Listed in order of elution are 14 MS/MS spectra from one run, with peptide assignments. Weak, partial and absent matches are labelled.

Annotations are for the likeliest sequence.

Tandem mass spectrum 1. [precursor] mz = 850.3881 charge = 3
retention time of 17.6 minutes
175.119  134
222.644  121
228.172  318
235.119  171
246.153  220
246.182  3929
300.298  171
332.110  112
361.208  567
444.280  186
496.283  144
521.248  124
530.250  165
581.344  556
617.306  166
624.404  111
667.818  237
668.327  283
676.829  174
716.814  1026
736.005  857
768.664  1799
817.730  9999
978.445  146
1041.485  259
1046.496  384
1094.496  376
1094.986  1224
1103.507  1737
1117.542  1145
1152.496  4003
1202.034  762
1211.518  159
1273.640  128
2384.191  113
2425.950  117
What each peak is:
246.18  y2 +VK
361.21  y3 +D
1117.54  y11
1273.64  y12 +R
978.45  y18++
716.81  b12++
1094.99  b20++
1152.50  b21++ +D
1202.03  b22++ +V
228.17  y2-H2O
496.28  b5-H3PO4
1041.49  b10-H3PO4
521.25  b10-H3PO4++
667.82  b12-H3PO4++
1103.51  b21-H3PO4++
817.73  parent-H3PO4+++
332.11  internal SED
Match: GRRGS[Phospho]QNSSEHRPPASSTSEDVK (prob. 55%); alternatively GRRGSQNSS[Phospho]EHRPPASSTSEDVK (prob. 15%); alternatively GRRGSQNS[Phospho]SEHRPPASSTSEDVK (prob. 15%)
Positional isomers that this scan does not fully resolve.

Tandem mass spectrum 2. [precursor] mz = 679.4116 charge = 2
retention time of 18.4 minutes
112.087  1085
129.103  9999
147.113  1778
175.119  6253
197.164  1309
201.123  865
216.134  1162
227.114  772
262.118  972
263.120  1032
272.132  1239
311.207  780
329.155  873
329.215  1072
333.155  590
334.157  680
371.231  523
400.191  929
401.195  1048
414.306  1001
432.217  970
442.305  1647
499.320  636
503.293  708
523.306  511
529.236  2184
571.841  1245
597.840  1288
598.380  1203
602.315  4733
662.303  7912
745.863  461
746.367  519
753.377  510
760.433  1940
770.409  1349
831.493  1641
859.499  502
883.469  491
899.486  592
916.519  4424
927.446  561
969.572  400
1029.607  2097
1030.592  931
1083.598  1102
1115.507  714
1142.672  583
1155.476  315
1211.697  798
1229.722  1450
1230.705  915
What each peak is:
147.11  y1 +K
916.52  y7
1029.61  y8 +L
1142.67  y9 +I
571.84  y9++
1229.72  y10 +S
216.13  b2 +KS
329.22  b3 +I
442.31  b4 +L
1211.70  b10
129.10  y1-H2O
499.32  y4-H2O
899.49  y7-NH3
311.21  b3-H2O
597.84  b10-NH3++
414.31  a4
Match: KSILWNVLKQ[Deamidated]K (prob. 75%); alternatively KSILWN[Deamidated]VLKQK (prob. 15%)
Positional isomers that this scan does not fully resolve.

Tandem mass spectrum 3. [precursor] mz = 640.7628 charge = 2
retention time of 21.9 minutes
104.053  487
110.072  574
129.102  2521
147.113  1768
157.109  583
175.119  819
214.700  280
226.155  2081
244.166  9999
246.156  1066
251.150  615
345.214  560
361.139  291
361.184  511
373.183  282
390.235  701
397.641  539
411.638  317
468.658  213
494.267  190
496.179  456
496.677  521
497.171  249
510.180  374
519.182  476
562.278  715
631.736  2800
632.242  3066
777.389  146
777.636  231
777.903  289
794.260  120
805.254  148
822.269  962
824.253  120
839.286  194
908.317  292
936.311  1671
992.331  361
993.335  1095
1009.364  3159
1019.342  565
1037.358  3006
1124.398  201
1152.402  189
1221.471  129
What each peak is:
147.11  y1 +K
244.17  y2 +P
345.21  y3 +T
822.27  b7
411.64  b7++
936.31  b8 +N
468.66  b8++
1037.36  b9 +T
519.18  b9++
129.10  y1-H2O
226.16  y2-H2O
1019.34  b9-H2O
510.18  b9-H2O++
908.32  a8
1009.36  a9
104.05  Imm-M
Match: RSE[Dehydrated]CNM[Oxidation]CNTPK (prob. 30%); alternatively RS[Dehydrated]ECNM[Oxidation]CNTPK (prob. 30%)
Positional isomers that this scan does not fully resolve.

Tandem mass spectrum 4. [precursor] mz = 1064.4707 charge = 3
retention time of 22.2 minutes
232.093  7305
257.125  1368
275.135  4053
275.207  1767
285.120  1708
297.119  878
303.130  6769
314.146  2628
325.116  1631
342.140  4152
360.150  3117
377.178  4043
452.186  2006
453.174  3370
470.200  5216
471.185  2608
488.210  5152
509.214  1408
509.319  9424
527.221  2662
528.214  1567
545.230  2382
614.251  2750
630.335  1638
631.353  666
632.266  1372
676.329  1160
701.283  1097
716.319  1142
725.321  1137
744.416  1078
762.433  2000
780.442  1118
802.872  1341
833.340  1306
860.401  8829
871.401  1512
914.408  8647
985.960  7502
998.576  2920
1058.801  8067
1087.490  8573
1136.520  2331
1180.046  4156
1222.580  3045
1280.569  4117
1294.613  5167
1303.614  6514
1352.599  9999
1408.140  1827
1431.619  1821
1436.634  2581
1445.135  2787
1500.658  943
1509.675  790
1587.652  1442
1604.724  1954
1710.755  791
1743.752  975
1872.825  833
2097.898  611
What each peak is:
275.21  y2 +KK
509.32  y4 +PH
860.40  y7 +PSS[Phospho]
1604.72  y16
802.87  y16++
871.40  y17++ +H
985.96  y20++ +TGA
1136.52  y23++ +VSD
1180.05  y24++ +S
1280.57  y26++ +SN
1352.60  y28++ +GS
1445.14  y30++ +GQ
232.09  b3 +SSG
303.13  b4 +A
360.15  b5 +G
488.21  b6 +Q
545.23  b7 +G
632.27  b8 +S
833.34  b10 +SN
1587.65  b18
1743.75  b20 +GV
762.43  y7-H3PO4
1431.62  y14-NH3
716.32  y14-NH3++
1303.61  y28-H3PO4++
1436.63  y30-NH3++
1500.66  y32-NH3++
285.12  b4-H2O
342.14  b5-H2O
470.20  b6-H2O
471.19  b6-NH3
527.22  b7-H2O
614.25  b8-H2O
701.28  b9-H2O
275.14  a4
1058.80  parent-NH3+++
257.13  internal AGQ
314.15  internal GAGQ
Match: SSGAGQGSSNSVSDTGAHGVQGSSAGTPSS[Phospho]PHKK (prob. 90%); alternatively SSGAGQGSSNSVSDTGAHGVQGSSAGTPS[Phospho]SPHKK (prob. 5%)
Positional isomers that this scan does not fully resolve.

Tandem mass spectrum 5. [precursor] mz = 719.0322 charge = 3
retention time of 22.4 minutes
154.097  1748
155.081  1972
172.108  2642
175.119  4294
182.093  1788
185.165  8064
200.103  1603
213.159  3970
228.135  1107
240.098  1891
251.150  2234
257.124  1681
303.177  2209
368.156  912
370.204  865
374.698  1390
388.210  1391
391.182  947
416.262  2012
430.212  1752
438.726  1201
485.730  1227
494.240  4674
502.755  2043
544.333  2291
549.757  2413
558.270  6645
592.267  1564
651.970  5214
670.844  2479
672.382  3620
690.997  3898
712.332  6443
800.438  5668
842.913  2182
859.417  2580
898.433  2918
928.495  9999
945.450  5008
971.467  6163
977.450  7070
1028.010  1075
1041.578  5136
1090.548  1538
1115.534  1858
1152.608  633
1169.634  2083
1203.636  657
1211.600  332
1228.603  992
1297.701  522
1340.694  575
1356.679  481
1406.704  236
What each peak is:
374.70  y6++
1090.55  y9 +VNE
1203.64  y10 +I
1340.69  y11 +H
670.84  y11++
842.91  y14++ +DTQ
971.47  y16++ +EQ
1028.01  y17++ +L
213.16  b2 +VL
1406.70  b12
859.42  y7-H2O
430.21  y7-H2O++
898.43  y15-NH3++
185.17  a2
Match: VLEQDTQHIVNEHGHNRK selected as M+1 (prob. 90%)

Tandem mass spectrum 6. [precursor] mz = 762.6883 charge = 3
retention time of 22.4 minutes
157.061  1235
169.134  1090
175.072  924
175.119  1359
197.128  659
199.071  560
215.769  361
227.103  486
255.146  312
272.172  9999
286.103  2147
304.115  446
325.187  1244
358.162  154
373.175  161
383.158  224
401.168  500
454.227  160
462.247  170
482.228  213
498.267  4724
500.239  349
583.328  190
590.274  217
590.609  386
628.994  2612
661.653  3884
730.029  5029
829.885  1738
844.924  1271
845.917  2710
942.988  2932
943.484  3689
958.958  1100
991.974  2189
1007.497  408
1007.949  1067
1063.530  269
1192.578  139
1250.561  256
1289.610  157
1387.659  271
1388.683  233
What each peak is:
175.12  y1 +R
272.17  y2 +P
498.27  y4 +PE
829.89  y13++
991.97  y16++ +PVQ
661.65  y16+++
175.07  b2 +SS
304.12  b3 +E
401.17  b4 +P
500.24  b5 +V
1250.56  b11
1007.95  b17++
255.15  y2-NH3
583.33  y10-H3PO4++
844.92  y14-H3PO4++
942.99  y16-H3PO4++
157.06  b2-H2O
286.10  b3-H2O
383.16  b4-H2O
482.23  b5-H2O
845.92  b15-H3PO4++
958.96  b17-H3PO4++
1007.50  b18-H3PO4++
373.18  a4
730.03  parent-H3PO4+++
169.13  internal PV-CO
197.13  internal PV
227.10  internal EP
325.19  internal PVQ
454.23  internal EPVQ
462.25  internal PVQH
943.48  y16-H3PO4++ iso1
Match: SSEPVQHEENIRKSS[Phospho]PEPR (prob. 85%); alternatively SSEPVQHEENIRKS[Phospho]SPEPR (prob. 10%)
Positional isomers that this scan does not fully resolve.

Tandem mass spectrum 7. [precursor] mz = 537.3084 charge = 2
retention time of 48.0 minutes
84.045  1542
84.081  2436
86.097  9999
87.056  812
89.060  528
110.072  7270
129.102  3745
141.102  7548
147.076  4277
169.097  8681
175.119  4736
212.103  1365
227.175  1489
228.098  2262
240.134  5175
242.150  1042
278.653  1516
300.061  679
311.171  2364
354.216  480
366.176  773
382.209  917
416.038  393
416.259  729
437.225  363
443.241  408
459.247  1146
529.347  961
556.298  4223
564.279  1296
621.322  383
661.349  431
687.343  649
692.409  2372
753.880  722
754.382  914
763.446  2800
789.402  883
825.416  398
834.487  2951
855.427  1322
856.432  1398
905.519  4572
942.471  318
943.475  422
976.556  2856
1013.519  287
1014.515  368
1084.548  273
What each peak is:
175.12  y1 +R
416.26  y3 +LQ
529.35  y4 +L
692.41  y5 +Y
763.45  y6 +A
834.49  y7 +A
905.52  y8 +A
976.56  y9 +A
169.10  b2 +PA
240.13  b3 +A
311.17  b4 +A
382.21  b5 +A
141.10  a2
354.22  a5
227.18  internal LL
242.15  internal LQ
84.05  Imm-Q-NH3
86.10  Imm-L/I
Match: PAAAAYLLQR (prob. 99%)

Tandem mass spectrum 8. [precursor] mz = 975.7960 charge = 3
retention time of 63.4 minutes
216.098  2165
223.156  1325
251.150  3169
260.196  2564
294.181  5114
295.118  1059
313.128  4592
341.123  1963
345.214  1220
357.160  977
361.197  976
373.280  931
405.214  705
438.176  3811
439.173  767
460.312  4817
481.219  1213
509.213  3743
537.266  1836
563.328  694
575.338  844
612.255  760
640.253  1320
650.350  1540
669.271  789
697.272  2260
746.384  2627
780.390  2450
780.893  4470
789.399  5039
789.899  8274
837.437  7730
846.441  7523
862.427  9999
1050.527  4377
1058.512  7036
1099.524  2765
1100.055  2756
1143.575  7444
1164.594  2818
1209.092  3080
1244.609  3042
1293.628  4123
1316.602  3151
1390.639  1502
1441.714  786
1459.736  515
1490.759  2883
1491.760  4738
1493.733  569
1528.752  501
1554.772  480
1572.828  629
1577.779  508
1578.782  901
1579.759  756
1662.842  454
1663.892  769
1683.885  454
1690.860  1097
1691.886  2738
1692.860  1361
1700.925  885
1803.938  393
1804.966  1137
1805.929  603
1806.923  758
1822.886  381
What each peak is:
294.18  y2 +FK
537.27  y4 +NE
650.35  y5 +L
1050.53  y8 +DWV
1806.92  y14
1058.51  y17++ +HGD
1143.58  y19++ +GI
1209.09  y20++ +M
1244.61  y21++ +A
862.43  y22+++ +P
341.12  b3 +D[Dehydrated]GW
438.18  b4 +P
509.21  b5 +A
640.25  b6 +M
697.27  b7 +G
1316.60  b23++
405.21  y3-H2O
313.13  a3
481.22  a5
612.26  a6
357.16  internal PAMG
Match: D[Dehydrated]GWPAMGIHGDKSQQERDWVLNEFK (prob. 40%)

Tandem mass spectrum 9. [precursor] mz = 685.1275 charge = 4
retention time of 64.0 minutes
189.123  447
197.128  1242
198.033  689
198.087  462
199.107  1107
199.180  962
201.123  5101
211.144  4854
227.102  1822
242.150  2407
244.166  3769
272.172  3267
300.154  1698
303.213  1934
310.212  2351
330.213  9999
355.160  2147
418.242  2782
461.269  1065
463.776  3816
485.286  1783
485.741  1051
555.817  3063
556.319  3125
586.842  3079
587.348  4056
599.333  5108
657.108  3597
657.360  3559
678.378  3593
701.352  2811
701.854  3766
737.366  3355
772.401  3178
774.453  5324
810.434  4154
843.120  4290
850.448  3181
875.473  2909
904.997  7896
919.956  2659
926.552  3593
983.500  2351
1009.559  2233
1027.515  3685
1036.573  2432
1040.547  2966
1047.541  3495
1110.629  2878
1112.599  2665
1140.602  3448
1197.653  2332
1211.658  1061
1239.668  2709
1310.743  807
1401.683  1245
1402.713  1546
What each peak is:
272.17  y2 +PR
463.78  y8++
1110.63  y10 +PS
555.82  y10++
1197.65  y11 +S
599.33  y11++
1310.74  y12 +L
242.15  b2 +LQ
1027.52  b9
1140.60  b10 +L
1239.67  b11 +V
1112.60  a10
556.32  y10++ iso1
Match: LQRDLENTGLVWLSPSPSTLQKPR selected as M+2 (prob. 90%)

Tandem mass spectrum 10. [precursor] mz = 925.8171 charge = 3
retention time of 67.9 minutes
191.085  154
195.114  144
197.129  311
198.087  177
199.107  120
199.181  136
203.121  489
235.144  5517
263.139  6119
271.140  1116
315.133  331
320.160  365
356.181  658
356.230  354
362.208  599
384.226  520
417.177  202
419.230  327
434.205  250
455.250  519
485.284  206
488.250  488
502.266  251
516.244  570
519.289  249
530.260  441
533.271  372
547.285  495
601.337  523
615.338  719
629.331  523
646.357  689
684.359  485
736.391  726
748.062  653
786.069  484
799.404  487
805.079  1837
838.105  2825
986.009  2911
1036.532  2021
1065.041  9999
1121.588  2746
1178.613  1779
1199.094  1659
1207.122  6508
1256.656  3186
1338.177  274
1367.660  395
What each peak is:
736.39  y12++
986.01  y18++
1036.53  y19++ +T
1065.04  y20++ +G
1121.59  y21++ +L
1178.61  y22++ +N
1207.12  y23++ +G
805.08  y23+++
1256.66  y24++ +V
838.11  y24+++
1338.18  y25++ +Y
263.14  b2 +VY
362.21  b3 +V
419.23  b4 +G
533.27  b5 +N
646.36  b6 +L
516.24  b5-NH3
629.33  b6-NH3
235.14  a2
271.14  internal VGN
320.16  internal YVG
384.23  internal VGNL
434.21  internal YVGN
Match: VYVGNLGTGAGKGELERAFSYYGPLR selected as M+1 (prob. 90%)

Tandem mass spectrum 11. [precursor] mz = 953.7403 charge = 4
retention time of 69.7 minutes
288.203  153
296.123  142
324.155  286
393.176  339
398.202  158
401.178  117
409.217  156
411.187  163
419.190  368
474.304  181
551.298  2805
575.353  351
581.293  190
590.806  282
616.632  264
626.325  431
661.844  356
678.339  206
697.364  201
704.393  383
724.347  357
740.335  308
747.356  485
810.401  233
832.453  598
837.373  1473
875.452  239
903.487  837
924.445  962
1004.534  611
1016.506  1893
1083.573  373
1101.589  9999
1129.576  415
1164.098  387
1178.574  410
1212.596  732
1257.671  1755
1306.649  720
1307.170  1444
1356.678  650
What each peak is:
288.20  y2 +LR
474.30  y4 +SV
575.35  y5 +T
704.39  y6 +E
832.45  y7 +Q
903.49  y8 +A
1004.53  y9 +T
1101.59  y10 +P
551.30  y10++
1257.67  y12 +GV
1016.51  b19++
1306.65  b25++
1083.57  y10-H2O
724.35  b13-H2O++
1212.60  b23-H2O++
324.16  internal PPE
398.20  internal PTAQ
411.19  internal PPES
581.29  internal PPESLG
Match: LAPFSGVKQEQLS[Phospho]PRGQAGPPESLGVPTAQETSVLR (prob. 65%); alternatively LAPFS[Phospho]GVKQEQLSPRGQAGPPESLGVPTAQETSVLR (prob. 15%)
Positional isomers that this scan does not fully resolve.

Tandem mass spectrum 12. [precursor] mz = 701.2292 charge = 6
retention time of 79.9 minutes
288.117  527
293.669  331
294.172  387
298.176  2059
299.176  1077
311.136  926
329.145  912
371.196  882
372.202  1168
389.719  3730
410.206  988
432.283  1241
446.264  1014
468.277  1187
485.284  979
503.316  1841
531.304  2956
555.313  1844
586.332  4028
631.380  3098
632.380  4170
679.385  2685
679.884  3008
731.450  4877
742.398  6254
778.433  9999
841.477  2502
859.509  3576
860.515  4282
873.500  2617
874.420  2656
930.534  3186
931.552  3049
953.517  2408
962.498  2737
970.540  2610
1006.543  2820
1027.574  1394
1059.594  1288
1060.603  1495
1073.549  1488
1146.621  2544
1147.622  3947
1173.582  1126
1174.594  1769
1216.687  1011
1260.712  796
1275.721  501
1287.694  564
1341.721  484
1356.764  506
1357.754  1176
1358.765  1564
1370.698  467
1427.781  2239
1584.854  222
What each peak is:
778.43  y6
389.72  y6++
446.26  y7++ +L
1006.54  y8 +D
1216.69  y10 +PL
1427.78  y12 +PN
970.54  y17++
1260.71  y23++
531.30  b4
874.42  b7 +PMD
1073.55  b9 +AK
1370.70  b12 +PSL
742.40  b13++ +L
1584.85  b14 +T
679.39  b19+++
371.20  b6-H2O++
953.52  b18-NH3++
298.18  internal PSL
Match: QRVFPMDAKPSLLTPPGSILISSPIKPNPLDLPQLQHR selected as M+1 (prob. 90%)

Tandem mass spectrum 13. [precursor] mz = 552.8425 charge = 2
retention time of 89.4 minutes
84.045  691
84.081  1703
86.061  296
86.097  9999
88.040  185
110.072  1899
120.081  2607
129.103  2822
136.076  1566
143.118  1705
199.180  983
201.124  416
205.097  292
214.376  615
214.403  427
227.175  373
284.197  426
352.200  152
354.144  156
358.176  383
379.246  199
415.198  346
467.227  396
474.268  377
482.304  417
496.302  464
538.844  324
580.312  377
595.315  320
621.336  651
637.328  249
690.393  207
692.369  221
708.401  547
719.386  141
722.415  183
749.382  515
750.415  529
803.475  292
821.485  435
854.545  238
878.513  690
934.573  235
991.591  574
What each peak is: -
Match: none found

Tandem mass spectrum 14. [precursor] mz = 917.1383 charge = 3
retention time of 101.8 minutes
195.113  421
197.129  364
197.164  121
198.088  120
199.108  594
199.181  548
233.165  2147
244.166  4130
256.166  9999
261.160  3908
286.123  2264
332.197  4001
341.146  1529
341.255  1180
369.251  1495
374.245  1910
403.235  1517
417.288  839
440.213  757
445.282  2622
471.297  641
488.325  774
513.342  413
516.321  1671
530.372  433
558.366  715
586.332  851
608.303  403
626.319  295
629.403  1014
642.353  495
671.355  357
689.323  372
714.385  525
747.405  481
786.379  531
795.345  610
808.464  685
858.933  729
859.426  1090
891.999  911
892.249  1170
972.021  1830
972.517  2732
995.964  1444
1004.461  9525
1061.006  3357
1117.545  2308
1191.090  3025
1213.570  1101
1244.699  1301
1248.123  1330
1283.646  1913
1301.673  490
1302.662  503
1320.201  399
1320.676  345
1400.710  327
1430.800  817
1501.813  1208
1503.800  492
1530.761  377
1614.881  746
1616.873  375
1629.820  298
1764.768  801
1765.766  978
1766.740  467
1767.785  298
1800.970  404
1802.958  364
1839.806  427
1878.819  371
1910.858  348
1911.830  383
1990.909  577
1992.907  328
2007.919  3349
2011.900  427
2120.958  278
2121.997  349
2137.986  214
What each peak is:
244.17  y2 +PK
1839.81  y16
1910.86  y17 +A
2007.92  y18 +P
1004.46  y18++
1061.01  y19++ +L
1117.55  y20++ +L
1191.09  y21++ +F
256.17  b3 +AIA
369.25  b4 +L
516.32  b5 +F
629.40  b6 +L
1990.91  y18-NH3
341.26  a4
488.33  a5
195.11  internal PP
233.17  internal LF-CO
261.16  internal LF
332.20  internal ALF
374.25  internal LFL
445.28  internal IALF
471.30  internal FLLP
Match: AIALFLLPACTFPPPHLE[Dehydrated]DNM[Oxidation]LCPK (prob. 15%); alternatively AIALFLLPACTFPPPHLED[Dehydrated]NM[Oxidation]LCPK (prob. 15%); alternatively AIALFLLPACT[Dehydrated]FPPPHLEDNM[Oxidation]LCPK (prob. 10%)
Positional isomers that this scan does not fully resolve.

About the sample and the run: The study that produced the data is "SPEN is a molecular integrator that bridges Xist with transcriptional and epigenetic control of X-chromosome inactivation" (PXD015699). The sample derives from Mus musculus. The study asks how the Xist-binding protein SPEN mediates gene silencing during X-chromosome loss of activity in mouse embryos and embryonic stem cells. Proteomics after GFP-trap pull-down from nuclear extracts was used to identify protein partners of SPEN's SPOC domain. Experimental condition: material: nuclear extract; extract: GFP-trap immunoprecipitate. Digestion enzyme: trypsin. Fragmentation: HCD; instrument: Q Exactive HF-X.